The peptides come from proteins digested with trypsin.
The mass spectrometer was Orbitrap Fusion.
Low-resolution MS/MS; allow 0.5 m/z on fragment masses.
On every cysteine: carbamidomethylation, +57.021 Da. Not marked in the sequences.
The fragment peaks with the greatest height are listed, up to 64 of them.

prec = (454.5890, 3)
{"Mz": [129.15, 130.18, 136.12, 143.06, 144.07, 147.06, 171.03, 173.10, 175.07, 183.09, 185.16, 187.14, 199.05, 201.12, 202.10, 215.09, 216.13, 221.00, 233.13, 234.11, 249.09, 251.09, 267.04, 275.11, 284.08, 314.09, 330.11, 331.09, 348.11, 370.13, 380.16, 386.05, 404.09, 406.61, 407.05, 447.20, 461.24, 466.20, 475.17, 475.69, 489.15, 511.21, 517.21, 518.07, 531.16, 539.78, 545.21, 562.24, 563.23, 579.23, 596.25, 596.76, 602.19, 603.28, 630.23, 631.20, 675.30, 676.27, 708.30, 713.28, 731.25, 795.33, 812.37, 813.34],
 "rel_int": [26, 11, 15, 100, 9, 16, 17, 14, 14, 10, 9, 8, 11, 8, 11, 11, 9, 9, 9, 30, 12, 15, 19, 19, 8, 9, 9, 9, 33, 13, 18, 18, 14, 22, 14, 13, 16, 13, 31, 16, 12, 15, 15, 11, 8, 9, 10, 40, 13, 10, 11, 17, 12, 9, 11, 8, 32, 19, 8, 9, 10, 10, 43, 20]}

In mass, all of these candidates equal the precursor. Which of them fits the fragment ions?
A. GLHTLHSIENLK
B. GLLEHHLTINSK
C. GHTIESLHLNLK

Answer: B

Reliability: almost certain
Peak labels: 143.06: a2, 147.06: y1, 171.03: b2, 234.11: y2, 284.08: b3, 330.11: y3-H2O, 331.09: y3-NH3, 348.11: y3, 406.61: y7(2+), 461.24: y4, 475.17: y8(2+), 539.78: y9(2+), 545.21: y5-NH3, 562.24: y5, 563.23: y5 isotope, 596.25: y10(2+), 675.30: y6, 812.37: y7, 813.34: y7 isotope